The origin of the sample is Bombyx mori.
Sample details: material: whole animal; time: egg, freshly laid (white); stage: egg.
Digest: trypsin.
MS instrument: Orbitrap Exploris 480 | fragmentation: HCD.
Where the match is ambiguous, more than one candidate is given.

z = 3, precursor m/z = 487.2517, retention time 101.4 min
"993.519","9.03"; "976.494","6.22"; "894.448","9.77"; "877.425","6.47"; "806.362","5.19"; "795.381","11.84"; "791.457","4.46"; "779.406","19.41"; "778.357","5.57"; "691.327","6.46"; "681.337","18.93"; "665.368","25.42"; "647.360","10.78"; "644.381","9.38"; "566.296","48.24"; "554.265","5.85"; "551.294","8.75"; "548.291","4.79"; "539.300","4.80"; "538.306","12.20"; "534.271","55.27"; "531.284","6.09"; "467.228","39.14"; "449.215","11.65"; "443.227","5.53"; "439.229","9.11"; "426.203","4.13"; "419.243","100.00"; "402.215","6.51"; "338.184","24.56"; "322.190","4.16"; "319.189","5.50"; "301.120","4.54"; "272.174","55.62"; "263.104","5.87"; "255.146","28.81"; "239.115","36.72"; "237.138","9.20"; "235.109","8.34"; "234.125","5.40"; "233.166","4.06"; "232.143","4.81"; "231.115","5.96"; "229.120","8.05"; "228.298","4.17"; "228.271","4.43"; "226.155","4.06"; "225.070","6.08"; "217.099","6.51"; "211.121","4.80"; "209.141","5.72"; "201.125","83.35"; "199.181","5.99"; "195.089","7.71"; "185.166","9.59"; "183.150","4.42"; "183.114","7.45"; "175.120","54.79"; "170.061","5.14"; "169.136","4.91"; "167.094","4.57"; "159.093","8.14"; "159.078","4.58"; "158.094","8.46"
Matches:
#1 DLTHVVNFDFPR [confident]
PTMs: none
Molecular formula: C67H98N18O19
Calculated mass: 1458.7256 Da
Intensity explained: 78%
Backbone bonds with an ion: 9 of 11
Protein's organism: Bombyx mori
Ions assigned: 158.09 is y_1-NH3, 175.12 is y_1, 201.13 is a_2, 209.14 is int(HV-CO), 211.12 is int(TH-CO), 229.12 is b_2, 235.11 is int(FD-CO), 237.14 is int(HV), 239.12 is int(TH), 255.15 is y_2-NH3, 263.10 is int(FD), 272.17 is y_2, 338.18 is int(THV), 402.22 is y_3-NH3, 419.24 is y_3, 449.22 is b_4-H2O, 467.23 is b_4, 534.27 is y_4, 548.29 is b_5-H2O, 566.30 is b_5, 647.36 is b_6-H2O, 665.37 is b_6, 681.34 is y_5, 778.36 is y_6-NH3, 779.41 is b_7, 795.38 is y_6, 877.43 is y_7-NH3, 894.45 is y_7, 976.49 is y_8-NH3, 993.52 is y_8